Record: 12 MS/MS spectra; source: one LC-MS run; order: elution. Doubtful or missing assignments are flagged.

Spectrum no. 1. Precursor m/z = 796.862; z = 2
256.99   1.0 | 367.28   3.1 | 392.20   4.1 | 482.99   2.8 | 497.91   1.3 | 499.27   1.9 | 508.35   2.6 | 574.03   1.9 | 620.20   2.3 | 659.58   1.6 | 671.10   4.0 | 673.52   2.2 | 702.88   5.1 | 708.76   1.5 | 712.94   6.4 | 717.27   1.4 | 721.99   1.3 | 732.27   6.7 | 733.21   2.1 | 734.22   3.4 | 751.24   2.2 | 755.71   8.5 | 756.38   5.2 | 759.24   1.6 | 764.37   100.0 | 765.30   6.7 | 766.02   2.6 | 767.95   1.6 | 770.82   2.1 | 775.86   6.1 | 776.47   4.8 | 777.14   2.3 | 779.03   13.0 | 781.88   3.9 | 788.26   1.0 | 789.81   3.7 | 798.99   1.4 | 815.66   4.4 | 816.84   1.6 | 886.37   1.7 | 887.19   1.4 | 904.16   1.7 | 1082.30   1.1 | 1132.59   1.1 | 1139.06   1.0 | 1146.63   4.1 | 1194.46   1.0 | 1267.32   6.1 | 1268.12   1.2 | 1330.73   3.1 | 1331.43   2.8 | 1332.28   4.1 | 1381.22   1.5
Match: MEILNMPEEMAER
Match probability: 0.75
Other contenders: something else 0.25
Fragment matches: 732.27 [b(6)], 733.21 [b(6) M+1], 764.37 [y(6)], 765.30 [y(6) M+1]

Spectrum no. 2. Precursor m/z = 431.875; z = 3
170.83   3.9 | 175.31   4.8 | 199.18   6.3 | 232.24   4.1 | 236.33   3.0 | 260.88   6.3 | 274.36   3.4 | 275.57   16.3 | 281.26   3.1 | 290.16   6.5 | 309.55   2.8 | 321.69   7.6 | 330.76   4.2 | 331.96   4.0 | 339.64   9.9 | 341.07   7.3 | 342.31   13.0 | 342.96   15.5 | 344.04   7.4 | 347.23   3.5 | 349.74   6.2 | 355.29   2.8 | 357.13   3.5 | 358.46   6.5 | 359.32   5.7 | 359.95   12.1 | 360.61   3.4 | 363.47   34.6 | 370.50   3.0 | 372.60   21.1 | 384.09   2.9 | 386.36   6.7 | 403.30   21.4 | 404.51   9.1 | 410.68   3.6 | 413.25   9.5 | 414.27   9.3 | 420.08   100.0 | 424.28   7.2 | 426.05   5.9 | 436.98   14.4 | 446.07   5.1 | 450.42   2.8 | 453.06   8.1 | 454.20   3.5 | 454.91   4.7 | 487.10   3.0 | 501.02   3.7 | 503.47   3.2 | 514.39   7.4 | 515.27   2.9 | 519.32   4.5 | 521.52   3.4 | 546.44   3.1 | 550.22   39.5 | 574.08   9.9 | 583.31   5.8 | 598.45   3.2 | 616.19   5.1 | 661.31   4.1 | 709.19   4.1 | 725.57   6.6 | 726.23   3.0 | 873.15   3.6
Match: KQEETQM[Oxidation]LDR
Match probability: 0.99
Other contenders: none close
Molecular formula: C51H88N16O21S
Theoretical neutral mass: 1292.6031 Da
Fragment matches: 275.57 [y(4)^2], 290.16 [y(2)], 339.64 [y(5)^2], 372.60 [b(6)^2], 403.30 [y(3)], 454.91 [y(7)^2], 519.32 [y(8)^2], 550.22 [y(4)], 583.31 [y(9)^2], 616.19 [b(5)]

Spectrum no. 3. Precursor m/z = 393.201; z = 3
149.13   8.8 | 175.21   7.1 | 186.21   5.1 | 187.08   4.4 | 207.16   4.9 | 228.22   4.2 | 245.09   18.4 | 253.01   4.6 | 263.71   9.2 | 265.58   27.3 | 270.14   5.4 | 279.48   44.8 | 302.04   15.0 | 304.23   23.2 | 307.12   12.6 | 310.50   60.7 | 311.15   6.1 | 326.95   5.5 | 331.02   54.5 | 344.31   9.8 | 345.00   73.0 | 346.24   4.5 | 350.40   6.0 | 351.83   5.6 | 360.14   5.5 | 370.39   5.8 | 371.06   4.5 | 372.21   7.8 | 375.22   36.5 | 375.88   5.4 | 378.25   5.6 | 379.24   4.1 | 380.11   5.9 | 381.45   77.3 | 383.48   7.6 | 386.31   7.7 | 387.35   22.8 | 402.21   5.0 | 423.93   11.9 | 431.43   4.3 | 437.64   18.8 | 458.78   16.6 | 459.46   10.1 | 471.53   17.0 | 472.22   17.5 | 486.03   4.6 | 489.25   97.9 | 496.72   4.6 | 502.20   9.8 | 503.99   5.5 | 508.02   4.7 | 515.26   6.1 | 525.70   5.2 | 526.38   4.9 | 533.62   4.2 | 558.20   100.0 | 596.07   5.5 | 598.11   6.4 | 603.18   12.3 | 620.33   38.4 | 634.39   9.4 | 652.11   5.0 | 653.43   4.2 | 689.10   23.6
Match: GKMAAVMNAER
Match probability: 0.99
Other contenders: none close
Molecular formula: C47H84N16O15S2
Theoretical neutral mass: 1176.5743 Da
Fragment matches: 175.21 [y(1)], 186.21 [b(2)], 245.09 [y(4)^2], 279.48 [b(6)^2], 304.23 [y(2)], 310.50 [y(5)^2], 345.00 [b(7)^2], 375.22 [y(3)], 437.64 [b(9)^2], 472.22 [y(4)-NH3], 489.25 [y(4)], 496.72 [y(9)^2], 502.20 [b(10)^2], 558.20 [b(6)], 620.33 [y(5)]

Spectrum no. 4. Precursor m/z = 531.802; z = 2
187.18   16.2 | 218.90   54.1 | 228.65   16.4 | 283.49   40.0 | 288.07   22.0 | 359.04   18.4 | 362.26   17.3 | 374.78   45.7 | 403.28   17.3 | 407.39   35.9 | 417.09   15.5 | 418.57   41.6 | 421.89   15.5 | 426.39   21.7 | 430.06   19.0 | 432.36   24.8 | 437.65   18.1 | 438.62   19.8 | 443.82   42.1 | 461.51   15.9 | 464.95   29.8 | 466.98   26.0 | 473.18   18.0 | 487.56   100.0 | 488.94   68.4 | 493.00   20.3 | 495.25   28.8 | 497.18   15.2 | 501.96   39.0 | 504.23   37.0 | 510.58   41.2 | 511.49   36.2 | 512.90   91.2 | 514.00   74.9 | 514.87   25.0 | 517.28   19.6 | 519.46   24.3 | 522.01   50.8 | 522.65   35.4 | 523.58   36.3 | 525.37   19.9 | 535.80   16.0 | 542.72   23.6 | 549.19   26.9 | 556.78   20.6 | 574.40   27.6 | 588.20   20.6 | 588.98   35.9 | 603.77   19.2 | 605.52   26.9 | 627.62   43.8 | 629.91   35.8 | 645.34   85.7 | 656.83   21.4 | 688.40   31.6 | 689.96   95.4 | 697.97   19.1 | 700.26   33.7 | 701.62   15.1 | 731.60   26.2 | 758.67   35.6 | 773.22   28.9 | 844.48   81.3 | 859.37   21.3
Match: FAAQAVLGSAK
Match probability: 0.99
Other contenders: none close
Molecular formula: C48H79N13O14
Theoretical neutral mass: 1061.5869 Da
Fragment matches: 218.90 [b(2)], 288.07 [y(3)-NH3 or y(6)^2], 362.26 [y(4)], 522.65 [p-H2O^2], 574.40 [y(6)], 588.20 [b(6)], 645.34 [y(7)], 844.48 [y(9)]

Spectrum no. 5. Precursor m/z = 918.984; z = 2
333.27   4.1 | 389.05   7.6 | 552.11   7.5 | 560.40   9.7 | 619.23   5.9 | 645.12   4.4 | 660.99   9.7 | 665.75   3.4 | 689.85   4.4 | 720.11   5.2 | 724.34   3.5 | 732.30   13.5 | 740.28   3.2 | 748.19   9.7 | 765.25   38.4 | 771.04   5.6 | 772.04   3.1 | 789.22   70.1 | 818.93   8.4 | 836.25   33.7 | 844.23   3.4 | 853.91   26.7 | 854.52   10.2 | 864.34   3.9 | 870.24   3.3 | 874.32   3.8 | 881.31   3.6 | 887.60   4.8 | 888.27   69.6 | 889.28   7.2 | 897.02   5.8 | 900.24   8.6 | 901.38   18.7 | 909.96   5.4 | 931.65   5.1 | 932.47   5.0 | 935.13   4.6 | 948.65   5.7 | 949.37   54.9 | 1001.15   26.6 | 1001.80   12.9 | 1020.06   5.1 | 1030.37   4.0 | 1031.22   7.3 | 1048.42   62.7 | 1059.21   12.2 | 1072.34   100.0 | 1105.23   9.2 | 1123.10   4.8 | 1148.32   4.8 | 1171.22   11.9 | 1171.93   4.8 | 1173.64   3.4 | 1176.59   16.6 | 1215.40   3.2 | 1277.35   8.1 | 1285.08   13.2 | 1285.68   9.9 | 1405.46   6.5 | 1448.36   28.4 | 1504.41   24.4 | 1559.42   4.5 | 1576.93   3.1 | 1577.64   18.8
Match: MKEYNVAIVGATGAVGEK
Match probability: 0.99
Other contenders: none close
Molecular formula: C80H133N21O26S
Theoretical neutral mass: 1835.9451 Da
Fragment matches: 389.05 [b(3)], 552.11 [b(4)], 560.40 [y(6)], 660.99 [y(7)], 732.30 [y(8)], 748.19 [b(6)-NH3], 765.25 [b(6)], 789.22 [y(9)], 836.25 [b(7)], 853.91 [y(17)^2], 870.24 [y(10)-H2O], 888.27 [y(10)], 889.28 [y(10) M+1], 909.96 [p-H2O^2], 949.37 [b(8)], 1001.15 [y(11)], 1030.37 [b(9)-H2O], 1031.22 [b(9)-NH3], 1048.42 [b(9)], 1072.34 [y(12)], 1105.23 [b(10)], 1171.22 [y(13)], 1176.59 [b(11)], 1277.35 [b(12)], 1285.68 [y(14)], 1405.46 [b(14)], 1448.36 [y(15)], 1504.41 [b(15)], 1577.64 [y(16)]

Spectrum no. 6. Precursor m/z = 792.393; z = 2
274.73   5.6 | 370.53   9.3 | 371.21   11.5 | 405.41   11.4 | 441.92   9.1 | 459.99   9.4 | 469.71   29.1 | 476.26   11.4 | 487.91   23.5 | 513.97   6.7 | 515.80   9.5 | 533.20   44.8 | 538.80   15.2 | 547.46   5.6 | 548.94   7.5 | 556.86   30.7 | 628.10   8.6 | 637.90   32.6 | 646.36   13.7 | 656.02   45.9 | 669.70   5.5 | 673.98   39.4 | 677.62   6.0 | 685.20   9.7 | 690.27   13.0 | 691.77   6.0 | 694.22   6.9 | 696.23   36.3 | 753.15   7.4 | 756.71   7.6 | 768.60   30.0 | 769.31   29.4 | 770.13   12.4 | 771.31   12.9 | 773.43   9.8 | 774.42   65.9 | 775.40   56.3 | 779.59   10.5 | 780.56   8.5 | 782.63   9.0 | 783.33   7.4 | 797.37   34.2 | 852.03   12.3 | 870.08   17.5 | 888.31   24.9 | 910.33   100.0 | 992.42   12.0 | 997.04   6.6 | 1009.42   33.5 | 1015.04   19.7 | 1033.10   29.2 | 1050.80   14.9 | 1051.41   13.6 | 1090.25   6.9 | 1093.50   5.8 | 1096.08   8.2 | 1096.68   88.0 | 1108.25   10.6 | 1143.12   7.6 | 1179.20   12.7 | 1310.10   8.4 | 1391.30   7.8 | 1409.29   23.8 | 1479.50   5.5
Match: EGSDVSVITYGAMVR
Match probability: 0.99
Other contenders: none close
Molecular formula: C67H110N18O24S
Theoretical neutral mass: 1582.7661 Da
Fragment matches: 476.26 [y(4)], 533.20 [y(5)], 548.94 [y(10)^2], 656.02 [y(12)^2], 690.27 [y(13)-H2O^2], 696.23 [y(6)], 769.31 [b(8)-H2O], 770.13 [b(8)-H2O M+1], 783.33 [p-H2O^2], 797.37 [y(7)], 888.31 [b(9)], 910.33 [y(8)], 992.42 [y(9)-NH3], 1009.42 [y(9)], 1051.41 [b(10)], 1090.25 [b(11)-H2O], 1096.68 [y(10)]

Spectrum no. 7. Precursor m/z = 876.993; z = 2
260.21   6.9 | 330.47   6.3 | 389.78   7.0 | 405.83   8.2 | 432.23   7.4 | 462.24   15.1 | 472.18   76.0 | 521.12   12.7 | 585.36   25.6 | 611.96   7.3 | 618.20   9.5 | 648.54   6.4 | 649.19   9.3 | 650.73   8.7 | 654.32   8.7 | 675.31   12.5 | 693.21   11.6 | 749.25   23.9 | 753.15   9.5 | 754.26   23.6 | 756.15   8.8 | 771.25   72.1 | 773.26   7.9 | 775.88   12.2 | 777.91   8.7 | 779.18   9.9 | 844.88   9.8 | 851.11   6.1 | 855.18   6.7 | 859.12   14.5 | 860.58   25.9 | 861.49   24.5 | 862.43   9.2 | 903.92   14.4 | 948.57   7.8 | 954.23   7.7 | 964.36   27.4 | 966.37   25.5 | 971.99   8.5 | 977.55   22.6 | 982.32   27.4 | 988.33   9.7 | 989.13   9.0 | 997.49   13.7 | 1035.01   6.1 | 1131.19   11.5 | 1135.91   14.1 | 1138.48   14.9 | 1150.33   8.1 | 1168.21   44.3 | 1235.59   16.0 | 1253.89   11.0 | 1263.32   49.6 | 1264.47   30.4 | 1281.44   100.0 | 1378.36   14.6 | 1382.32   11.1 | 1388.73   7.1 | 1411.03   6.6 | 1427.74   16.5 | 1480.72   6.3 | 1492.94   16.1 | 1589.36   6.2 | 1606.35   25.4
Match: SIQAEQVLLGEIPDLK
Match probability: 0.90
Other contenders: none close
Molecular formula: C78H133N19O26
Theoretical neutral mass: 1751.9669 Da
Fragment matches: 260.21 [y(2)], 472.18 [y(4)], 585.36 [y(5)], 753.15 [y(7)-H2O], 754.26 [y(7)-NH3], 756.15 [b(7)], 771.25 [y(7)], 851.11 [b(8)-H2O], 954.23 [a(9)], 964.36 [b(9)-H2O], 982.32 [b(9)], 997.49 [y(9)], 1150.33 [b(11)-H2O], 1168.21 [b(11)], 1263.32 [b(12)-H2O], 1264.47 [b(12)-H2O M+1], 1281.44 [b(12)], 1378.36 [b(13)]

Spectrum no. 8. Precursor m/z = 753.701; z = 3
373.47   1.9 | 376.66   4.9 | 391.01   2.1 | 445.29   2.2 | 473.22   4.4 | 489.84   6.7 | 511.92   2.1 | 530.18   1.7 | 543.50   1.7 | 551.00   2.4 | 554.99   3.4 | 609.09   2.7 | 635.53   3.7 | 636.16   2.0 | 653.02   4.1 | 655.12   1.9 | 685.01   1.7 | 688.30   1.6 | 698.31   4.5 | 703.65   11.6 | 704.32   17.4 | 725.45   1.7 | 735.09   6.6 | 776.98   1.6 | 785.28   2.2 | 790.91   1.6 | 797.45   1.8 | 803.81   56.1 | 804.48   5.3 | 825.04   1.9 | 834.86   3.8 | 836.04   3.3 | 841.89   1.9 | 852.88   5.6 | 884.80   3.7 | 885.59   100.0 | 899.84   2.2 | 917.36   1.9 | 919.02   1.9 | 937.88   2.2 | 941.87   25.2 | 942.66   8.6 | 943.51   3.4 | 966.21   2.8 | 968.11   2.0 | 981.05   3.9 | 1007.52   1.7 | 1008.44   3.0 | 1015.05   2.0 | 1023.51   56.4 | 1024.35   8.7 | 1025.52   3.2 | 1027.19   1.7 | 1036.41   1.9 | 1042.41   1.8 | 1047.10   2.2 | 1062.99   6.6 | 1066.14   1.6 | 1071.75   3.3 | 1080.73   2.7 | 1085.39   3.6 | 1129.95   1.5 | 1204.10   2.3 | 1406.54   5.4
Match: VNYLYSIPMDYYEKYAAR
Match probability: 0.90
Other contenders: none close
Molecular formula: C106H151N23O30S
Theoretical neutral mass: 2258.0718 Da
Fragment matches: 489.84 [b(4)], 636.16 [b(5)-NH3], 653.02 [b(5)], 704.32 [y(11)^2], 803.81 [y(13)^2], 885.59 [y(14)^2], 941.87 [y(15)^2], 1023.51 [y(16)^2], 1406.54 [y(11)]

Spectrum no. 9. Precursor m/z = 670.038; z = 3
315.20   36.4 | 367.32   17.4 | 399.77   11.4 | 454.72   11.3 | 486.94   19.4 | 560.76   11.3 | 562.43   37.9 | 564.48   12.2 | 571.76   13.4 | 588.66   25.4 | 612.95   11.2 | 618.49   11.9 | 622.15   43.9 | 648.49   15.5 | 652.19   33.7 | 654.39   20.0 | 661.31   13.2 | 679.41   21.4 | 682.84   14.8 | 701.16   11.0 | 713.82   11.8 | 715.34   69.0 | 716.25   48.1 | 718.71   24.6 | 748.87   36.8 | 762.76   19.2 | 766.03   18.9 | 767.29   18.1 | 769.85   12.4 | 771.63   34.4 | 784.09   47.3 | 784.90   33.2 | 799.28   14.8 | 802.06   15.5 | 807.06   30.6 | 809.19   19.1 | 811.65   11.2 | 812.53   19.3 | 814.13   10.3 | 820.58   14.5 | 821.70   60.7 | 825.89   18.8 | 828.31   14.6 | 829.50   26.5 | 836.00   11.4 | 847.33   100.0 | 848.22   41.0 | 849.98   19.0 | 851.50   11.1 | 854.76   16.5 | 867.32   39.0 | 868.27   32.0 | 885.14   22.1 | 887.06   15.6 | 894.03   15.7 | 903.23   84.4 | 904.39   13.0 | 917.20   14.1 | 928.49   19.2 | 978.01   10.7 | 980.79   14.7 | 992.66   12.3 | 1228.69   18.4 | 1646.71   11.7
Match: NSIPTTSILTITSNVVYGK
Match probability: 0.99
Other contenders: none close
Molecular formula: C89H150N22O30
Theoretical neutral mass: 2007.0888 Da
Fragment matches: 315.20 [b(3)], 367.32 [y(3)], 562.43 [b(11)-H2O^2], 571.76 [b(11)^2], 612.95 [b(12)-H2O^2], 622.15 [b(12)^2], 654.39 [y(12)^2], 661.31 [y(6)-H2O], 679.41 [y(6)], 748.87 [y(14)^2], 799.28 [y(15)^2], 812.53 [b(16)-H2O^2], 821.70 [b(16)^2], 847.33 [y(16)^2], 867.32 [y(8)], 894.03 [b(17)-H2O^2], 903.23 [b(17)^2]

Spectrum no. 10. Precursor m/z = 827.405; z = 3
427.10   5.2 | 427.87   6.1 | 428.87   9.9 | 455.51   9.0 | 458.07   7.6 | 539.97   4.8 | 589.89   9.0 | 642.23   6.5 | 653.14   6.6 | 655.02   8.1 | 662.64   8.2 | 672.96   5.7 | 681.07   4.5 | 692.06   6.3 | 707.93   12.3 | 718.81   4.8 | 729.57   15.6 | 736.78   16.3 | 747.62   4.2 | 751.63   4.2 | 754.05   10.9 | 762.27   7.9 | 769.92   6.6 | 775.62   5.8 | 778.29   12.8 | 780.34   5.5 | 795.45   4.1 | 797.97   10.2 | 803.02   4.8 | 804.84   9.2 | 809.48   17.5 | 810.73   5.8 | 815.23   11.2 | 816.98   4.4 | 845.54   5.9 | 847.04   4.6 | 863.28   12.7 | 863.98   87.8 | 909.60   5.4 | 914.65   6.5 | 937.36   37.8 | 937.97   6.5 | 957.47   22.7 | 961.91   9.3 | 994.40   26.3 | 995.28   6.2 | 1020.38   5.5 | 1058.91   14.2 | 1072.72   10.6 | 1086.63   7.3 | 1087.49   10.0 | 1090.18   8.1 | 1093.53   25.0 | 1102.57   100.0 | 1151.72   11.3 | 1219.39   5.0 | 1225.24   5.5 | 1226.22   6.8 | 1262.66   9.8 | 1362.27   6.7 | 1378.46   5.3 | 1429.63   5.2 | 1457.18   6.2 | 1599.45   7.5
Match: LYSENFPEAGVISFDLADLDHK
Match probability: 0.90
Other contenders: none close
Molecular formula: C113H166N26O37
Theoretical neutral mass: 2479.1907 Da
Fragment matches: 778.29 [b(14)^2], 815.23 [y(15)^2], 863.98 [y(16)^2], 937.36 [y(17)^2], 994.40 [y(18)^2], 1058.91 [y(19)^2], 1090.18 [b(20)-H2O^2], 1093.53 [y(20)-H2O^2], 1102.57 [y(20)^2], 1429.63 [y(13)]

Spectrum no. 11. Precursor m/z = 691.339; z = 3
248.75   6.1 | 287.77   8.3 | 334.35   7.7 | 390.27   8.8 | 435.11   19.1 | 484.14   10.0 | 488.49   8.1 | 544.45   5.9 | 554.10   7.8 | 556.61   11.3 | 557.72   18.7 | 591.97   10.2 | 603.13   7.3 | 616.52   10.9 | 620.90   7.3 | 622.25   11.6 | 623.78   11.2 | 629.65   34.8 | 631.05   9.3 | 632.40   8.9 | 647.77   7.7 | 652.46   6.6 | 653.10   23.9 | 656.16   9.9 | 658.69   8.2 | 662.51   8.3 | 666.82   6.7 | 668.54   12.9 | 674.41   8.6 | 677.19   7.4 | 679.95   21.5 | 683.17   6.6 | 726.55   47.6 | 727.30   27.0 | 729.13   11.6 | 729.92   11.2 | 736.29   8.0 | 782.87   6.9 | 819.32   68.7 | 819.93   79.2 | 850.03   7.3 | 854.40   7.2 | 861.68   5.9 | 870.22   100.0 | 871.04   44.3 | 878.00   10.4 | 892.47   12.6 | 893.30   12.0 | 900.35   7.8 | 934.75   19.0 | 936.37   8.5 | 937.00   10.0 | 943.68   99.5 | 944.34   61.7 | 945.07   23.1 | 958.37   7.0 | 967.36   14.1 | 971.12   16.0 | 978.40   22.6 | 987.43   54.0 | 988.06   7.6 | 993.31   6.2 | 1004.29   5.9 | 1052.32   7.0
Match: VSFTWDSFVEEIKGDGQK
Match probability: 0.90
Other contenders: none close
Molecular formula: C94H138N22O31
Theoretical neutral mass: 2070.9898 Da
Fragment matches: 334.35 [b(3)], 435.11 [b(4)], 616.52 [y(11)-H2O^2], 629.65 [y(16)^3], 632.40 [y(6)], 658.69 [y(17)^3], 726.55 [y(13)^2], 736.29 [b(6)], 819.32 [y(14)^2], 870.22 [y(15)^2], 943.68 [y(16)^2], 987.43 [y(17)^2]

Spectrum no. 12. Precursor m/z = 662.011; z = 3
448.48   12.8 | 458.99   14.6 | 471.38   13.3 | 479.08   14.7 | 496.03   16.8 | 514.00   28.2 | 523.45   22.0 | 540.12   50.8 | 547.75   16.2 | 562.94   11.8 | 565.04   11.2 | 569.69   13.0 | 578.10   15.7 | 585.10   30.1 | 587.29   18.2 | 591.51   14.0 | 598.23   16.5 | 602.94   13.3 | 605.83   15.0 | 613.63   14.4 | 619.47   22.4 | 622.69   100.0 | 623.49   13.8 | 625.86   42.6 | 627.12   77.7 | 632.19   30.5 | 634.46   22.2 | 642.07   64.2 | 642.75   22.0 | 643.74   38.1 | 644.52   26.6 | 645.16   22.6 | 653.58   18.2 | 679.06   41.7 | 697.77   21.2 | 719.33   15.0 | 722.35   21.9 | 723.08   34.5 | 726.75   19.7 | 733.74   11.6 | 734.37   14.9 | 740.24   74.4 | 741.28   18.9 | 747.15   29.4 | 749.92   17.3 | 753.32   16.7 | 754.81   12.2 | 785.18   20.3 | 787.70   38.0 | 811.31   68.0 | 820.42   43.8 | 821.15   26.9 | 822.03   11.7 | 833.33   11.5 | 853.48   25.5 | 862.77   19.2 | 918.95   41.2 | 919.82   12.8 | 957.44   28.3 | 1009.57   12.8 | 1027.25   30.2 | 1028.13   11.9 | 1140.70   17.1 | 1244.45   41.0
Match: LFSQALSPISEAISDFMK
Match probability: 0.99
Other contenders: none close
Molecular formula: C90H142N20O28S
Theoretical neutral mass: 1983.0023 Da
Fragment matches: 479.08 [b(9)^2], 540.12 [y(4)], 587.29 [b(11)^2], 619.47 [y(11)^2], 622.69 [b(12)^2], 627.12 [y(5)], 679.06 [b(13)^2], 719.33 [y(13)^2], 723.08 [b(14)^2], 740.24 [y(6)], 741.28 [y(6) M+1], 754.81 [y(14)^2], 811.31 [y(7)], 862.77 [y(16)^2], 957.44 [b(9)], 1027.25 [y(9)], 1028.13 [y(9) M+1], 1244.45 [b(12)]

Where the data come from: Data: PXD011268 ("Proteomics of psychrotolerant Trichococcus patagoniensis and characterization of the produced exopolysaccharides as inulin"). The material is from Trichococcus patagoniensis. Sample details: strain: DSM 18806T; material: cells; treatment: growth at 30 °C; extract: French press lysate, in-gel tryptic digest; fraction: gel slice c. Proteolysis: trypsin. The mass spectrometer used was LTQ Orbitrap, with CID as the fragmentation method. Fragment tolerance: 0.5 m/z.